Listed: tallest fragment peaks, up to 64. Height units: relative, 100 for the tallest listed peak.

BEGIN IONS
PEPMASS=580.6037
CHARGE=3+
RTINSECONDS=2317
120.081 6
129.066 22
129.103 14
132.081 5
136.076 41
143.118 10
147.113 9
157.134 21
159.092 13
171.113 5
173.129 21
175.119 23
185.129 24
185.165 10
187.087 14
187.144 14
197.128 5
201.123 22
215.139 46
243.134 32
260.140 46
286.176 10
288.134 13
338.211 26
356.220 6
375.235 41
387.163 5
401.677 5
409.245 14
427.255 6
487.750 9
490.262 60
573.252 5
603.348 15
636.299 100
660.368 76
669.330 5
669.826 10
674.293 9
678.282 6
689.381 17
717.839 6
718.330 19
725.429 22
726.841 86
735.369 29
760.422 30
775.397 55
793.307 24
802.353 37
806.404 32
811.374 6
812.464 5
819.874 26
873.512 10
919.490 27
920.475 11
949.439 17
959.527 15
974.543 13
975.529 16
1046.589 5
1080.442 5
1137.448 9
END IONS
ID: TWDRDQYDGLDSIR 99%
Modifications: none
Molecular formula: C74H110N22O27
Intensity explained: 49%
Species: Homo sapiens
Stretches of unproven order: R4-D5, S12-I13
Identified fragments:
y12++: 726.84
y6: 660.37
y4: 490.26
y7: 775.40
a2: 260.14
y3: 375.24
imm(Y): 136.08
b6: 802.35
y13++: 819.87
y1: 175.12
int(SI): 201.12
int(SI-CO): 173.13
y12-NH3++: 718.33
y5: 603.35
b2: 288.13
imm(W): 159.09
int(GL-CO): 143.12
b5: 674.29
b9: 1137.45
y13-NH3++: 811.37
y12-H2O++: 717.84
b8: 1080.44
y11++: 669.33
b6++: 401.68
int(GL): 171.11
int(DRD): 387.16

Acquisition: Source species: Homo sapiens. The data were collected using HCD fragmentation.